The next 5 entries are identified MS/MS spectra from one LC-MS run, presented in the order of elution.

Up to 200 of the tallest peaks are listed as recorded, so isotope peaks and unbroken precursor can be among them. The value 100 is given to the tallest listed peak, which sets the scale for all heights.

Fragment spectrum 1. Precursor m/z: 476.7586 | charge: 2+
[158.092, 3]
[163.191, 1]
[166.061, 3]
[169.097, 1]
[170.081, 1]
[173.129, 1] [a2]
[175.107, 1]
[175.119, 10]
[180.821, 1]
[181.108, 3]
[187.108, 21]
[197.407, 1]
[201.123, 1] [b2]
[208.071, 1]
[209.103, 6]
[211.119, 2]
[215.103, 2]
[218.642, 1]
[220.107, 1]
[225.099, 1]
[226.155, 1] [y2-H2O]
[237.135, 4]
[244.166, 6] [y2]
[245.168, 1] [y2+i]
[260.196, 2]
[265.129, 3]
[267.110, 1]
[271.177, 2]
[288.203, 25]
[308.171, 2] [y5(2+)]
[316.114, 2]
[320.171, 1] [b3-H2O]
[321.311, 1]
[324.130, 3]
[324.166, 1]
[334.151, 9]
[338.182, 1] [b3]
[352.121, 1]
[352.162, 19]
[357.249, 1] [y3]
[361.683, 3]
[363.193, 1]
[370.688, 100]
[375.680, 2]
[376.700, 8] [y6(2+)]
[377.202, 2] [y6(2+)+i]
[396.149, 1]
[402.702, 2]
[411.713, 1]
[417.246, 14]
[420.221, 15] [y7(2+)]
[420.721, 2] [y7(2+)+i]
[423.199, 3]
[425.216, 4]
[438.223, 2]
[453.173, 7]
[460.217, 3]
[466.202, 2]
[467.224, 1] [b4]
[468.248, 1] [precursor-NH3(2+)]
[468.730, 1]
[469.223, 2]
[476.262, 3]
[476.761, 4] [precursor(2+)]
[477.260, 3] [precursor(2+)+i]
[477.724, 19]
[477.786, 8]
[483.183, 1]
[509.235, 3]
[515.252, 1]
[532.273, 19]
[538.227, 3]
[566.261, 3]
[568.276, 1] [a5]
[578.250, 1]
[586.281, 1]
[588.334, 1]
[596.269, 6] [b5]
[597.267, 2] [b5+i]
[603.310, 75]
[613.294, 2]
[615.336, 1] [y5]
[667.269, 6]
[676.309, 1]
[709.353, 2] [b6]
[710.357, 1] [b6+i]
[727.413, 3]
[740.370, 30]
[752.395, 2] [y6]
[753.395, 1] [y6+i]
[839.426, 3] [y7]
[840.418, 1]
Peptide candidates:
* ISHEEIPK	fairly confident, 90%
Elemental formula: C42H69N11O14
Calculated mass: 951.5025 Da
Error: +0.1 ppm
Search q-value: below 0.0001
Species: Aquifex aeolicus
Looks chimeric with: DVHADEIR, charge 2, m/z 477.74; its peaks: 175.119: y1; 215.103: b2; 288.203: y2; 352.162: b3; 417.246: y3; 423.199: b4; 532.273: y4; 538.227: b5; 603.310: y5; 667.269: b6; 740.370: y6

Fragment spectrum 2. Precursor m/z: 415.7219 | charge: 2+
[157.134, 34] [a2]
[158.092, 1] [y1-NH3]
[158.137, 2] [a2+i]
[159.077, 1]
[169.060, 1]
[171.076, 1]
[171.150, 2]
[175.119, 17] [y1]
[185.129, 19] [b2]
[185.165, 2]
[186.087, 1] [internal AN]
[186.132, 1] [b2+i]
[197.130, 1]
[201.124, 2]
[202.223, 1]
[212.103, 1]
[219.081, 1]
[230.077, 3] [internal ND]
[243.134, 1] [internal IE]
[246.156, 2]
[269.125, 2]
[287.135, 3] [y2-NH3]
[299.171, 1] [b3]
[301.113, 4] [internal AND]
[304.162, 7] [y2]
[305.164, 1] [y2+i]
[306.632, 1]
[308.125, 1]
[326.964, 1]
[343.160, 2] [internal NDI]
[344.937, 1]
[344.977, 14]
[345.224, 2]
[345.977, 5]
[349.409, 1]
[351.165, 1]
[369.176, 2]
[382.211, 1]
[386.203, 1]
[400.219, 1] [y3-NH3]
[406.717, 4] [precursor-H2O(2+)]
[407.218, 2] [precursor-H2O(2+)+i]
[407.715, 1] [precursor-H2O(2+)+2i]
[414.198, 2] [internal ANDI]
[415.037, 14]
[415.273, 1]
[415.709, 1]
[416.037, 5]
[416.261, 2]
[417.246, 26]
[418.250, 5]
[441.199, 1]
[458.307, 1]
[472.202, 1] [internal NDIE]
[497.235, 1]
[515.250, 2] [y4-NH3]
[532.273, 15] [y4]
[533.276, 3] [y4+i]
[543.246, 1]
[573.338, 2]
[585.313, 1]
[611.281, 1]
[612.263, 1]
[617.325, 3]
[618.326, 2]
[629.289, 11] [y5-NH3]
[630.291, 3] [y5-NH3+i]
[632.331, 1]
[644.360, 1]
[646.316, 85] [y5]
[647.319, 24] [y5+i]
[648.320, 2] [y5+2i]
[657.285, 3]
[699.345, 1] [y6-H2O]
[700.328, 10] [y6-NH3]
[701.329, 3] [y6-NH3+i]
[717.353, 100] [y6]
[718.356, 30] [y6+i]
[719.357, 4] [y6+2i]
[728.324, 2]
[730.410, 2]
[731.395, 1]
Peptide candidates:
* IANDIER	confident, 99%
Elemental formula: C34H59N11O13
Calculated mass: 829.4294 Da
Error: -0.2 ppm
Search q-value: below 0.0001
Species: Aquifex aeolicus

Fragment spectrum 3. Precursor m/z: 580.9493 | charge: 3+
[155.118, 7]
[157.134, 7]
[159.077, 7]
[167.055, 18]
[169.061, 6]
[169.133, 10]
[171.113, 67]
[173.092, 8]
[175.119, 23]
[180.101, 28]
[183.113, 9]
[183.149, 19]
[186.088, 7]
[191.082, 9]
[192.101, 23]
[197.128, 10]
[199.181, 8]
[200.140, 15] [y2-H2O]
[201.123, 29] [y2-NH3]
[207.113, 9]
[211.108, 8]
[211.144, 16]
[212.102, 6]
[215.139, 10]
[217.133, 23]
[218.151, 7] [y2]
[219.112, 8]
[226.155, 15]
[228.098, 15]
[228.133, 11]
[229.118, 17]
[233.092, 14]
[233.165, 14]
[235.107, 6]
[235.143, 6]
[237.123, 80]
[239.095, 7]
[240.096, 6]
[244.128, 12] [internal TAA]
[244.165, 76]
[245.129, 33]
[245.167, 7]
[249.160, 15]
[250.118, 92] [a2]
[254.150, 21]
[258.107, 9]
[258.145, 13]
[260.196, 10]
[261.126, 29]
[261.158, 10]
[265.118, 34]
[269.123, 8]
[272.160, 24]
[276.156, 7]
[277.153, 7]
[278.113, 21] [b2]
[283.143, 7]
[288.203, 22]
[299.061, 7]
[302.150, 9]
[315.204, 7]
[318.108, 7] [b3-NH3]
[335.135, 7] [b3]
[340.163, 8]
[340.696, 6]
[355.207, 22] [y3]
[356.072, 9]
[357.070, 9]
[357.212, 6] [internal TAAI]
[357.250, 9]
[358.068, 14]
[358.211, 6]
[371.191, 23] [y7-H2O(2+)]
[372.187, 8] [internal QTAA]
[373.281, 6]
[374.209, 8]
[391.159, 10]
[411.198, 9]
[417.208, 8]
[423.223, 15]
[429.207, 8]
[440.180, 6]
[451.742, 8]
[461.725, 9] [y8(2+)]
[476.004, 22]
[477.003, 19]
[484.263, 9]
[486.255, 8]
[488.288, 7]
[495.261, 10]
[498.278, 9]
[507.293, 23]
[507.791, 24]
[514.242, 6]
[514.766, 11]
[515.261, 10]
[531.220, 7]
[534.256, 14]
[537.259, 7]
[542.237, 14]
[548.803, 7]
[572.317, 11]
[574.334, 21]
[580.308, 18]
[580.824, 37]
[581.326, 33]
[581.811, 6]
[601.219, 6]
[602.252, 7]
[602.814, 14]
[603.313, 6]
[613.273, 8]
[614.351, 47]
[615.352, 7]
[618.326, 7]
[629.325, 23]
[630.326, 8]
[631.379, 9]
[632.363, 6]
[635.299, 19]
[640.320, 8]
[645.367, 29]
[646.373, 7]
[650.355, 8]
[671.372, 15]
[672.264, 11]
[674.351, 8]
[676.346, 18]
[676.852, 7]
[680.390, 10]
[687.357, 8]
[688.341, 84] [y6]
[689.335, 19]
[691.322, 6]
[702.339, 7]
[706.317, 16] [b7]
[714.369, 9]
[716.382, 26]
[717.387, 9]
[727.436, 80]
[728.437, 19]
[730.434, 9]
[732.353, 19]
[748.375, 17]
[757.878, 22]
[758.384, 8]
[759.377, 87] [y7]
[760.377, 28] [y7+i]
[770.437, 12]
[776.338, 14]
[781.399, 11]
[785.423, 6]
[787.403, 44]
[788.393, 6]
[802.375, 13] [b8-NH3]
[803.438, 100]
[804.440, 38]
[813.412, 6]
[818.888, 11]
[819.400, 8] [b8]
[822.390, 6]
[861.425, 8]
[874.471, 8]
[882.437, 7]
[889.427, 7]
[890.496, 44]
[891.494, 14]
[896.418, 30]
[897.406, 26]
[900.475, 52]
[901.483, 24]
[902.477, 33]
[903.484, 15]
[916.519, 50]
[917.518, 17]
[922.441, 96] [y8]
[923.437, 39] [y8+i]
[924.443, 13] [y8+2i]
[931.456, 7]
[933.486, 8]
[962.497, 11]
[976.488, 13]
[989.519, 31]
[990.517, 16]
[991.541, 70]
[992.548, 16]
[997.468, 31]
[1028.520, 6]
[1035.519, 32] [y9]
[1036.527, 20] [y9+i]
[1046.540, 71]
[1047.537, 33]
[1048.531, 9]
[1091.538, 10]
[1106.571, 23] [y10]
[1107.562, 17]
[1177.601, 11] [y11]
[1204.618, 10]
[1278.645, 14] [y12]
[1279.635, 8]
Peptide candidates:
* NYGQTAAIYAGFEHAK	confident, 99%
Elemental formula: C79H113N21O24
Calculated mass: 1739.8267 Da
Error: -0.4 ppm
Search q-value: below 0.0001
Species: Aquifex aeolicus
Looks chimeric with: GITYIQEIPK, charge 2, m/z 581.33; its peaks: 171.113: b2; 244.165: y2; 272.160: b3; 357.250: y3; 614.351: y5; 727.436: y6; 890.496: y7; 991.541: y8

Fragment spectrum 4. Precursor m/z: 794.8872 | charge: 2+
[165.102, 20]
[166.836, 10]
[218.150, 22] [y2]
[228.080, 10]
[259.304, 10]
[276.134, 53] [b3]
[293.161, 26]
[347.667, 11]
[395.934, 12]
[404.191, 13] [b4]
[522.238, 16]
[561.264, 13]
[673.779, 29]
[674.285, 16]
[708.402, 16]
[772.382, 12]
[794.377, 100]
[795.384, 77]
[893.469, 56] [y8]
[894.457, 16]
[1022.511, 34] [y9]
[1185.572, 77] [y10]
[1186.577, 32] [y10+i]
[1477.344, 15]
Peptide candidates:
* AGFQYEGQTEFLAK	fairly confident, 90%
Elemental formula: C73H105N17O23
Calculated mass: 1587.7569 Da
Error: +1.8 ppm
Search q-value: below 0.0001
Species: Aquifex aeolicus

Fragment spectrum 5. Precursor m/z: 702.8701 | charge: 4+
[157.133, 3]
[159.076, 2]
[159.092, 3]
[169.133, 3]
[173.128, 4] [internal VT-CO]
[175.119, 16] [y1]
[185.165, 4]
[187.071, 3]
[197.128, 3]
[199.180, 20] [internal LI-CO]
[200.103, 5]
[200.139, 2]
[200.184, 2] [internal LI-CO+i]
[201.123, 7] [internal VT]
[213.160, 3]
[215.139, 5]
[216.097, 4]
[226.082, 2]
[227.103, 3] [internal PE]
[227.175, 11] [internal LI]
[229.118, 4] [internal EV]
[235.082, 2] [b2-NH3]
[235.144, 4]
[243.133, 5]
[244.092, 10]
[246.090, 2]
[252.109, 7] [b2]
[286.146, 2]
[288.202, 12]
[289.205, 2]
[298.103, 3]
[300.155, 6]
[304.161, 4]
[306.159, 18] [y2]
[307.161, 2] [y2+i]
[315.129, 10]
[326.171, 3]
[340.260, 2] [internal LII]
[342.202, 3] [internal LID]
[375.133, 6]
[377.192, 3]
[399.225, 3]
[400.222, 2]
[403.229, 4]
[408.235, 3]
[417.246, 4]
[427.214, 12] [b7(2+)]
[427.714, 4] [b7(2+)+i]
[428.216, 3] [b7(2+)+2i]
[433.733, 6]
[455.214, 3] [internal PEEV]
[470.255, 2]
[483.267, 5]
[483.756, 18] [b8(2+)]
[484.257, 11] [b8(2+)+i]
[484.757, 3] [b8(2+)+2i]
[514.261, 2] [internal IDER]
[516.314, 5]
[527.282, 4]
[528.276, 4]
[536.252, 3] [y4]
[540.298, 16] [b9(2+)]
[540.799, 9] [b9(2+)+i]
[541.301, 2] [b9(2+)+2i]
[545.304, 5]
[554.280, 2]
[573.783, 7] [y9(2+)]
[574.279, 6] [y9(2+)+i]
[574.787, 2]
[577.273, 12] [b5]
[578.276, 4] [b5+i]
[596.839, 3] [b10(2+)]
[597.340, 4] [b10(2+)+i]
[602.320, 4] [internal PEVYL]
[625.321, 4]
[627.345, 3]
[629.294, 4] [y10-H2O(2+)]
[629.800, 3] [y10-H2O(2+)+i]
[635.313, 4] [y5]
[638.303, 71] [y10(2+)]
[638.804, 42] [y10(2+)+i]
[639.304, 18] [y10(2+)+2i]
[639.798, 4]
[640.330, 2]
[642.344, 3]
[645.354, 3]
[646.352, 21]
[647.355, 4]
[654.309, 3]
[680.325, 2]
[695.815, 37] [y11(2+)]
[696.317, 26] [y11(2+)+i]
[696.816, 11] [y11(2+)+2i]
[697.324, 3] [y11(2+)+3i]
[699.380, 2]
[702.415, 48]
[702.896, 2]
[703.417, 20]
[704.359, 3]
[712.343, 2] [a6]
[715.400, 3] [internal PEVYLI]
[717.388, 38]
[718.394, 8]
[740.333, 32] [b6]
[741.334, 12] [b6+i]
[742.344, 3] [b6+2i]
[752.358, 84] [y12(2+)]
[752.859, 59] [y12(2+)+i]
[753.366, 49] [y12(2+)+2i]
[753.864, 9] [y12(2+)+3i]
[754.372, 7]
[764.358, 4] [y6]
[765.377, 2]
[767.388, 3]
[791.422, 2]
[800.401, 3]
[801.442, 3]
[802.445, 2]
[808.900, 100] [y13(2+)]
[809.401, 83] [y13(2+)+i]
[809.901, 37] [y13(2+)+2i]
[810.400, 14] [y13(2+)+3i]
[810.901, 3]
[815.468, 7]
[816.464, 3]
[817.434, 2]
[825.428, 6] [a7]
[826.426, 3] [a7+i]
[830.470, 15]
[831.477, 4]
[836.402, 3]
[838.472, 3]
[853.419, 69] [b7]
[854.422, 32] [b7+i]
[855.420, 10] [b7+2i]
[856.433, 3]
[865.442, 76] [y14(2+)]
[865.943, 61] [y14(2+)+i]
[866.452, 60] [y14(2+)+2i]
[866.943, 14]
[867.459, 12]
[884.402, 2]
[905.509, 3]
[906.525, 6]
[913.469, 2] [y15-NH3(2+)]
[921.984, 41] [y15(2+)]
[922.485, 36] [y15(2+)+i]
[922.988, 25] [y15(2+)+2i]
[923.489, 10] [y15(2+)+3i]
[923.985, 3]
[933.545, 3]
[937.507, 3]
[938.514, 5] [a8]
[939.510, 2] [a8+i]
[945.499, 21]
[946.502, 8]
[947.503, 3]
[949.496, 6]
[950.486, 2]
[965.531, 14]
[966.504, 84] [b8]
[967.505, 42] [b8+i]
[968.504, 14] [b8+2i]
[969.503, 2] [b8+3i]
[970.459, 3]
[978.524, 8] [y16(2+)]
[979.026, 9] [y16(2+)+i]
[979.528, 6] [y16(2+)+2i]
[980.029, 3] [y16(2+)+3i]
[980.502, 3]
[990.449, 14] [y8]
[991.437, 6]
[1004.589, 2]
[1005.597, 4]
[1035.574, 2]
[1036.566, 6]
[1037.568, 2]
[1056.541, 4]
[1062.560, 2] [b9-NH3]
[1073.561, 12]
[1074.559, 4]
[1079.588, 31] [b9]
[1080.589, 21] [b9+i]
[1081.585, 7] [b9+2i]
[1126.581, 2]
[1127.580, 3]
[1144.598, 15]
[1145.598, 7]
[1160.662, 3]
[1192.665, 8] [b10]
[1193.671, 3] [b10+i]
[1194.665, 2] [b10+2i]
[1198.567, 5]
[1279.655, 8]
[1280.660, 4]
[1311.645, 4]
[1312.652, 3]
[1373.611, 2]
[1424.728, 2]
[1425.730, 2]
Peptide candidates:
* NHPEVYLIILLIDERPEEVTEMR	confident, 99%
Elemental formula: C125H202N32O39S
Calculated mass: 2807.4528 Da
Error: -0.5 ppm
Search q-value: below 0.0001
Species: Aquifex aeolicus
Looks chimeric with: VPELDAQLVAQDIATQIER, charge 3, m/z 703.71; its peaks: 197.128: b2; 304.161: y2; 326.171: b3; 417.246: y3; 545.304: y4; 554.280: b5; 625.321: b6; 646.352: y5; 717.388: y6; 830.470: y7; 945.499: y8; 965.531: b9; 1036.566: b10; 1073.561: y9; 1144.598: y10; 1279.655: b12

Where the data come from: This sample is of Aquifex aeolicus origin. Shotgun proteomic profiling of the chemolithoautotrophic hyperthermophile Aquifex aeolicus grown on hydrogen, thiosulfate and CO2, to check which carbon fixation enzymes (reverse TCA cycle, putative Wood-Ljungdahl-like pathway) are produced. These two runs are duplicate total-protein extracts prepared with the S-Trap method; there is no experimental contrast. Recorded for this sample: strain: VF5; material: cells; medium: SME mineral medium with thiosulfate under H2/CO2; time: late exponential phase; extract: total protein extract (5% SDS), S-Trap digestion. Protease used: trypsin. MS2 spectra: HCD, acquired on Q Exactive.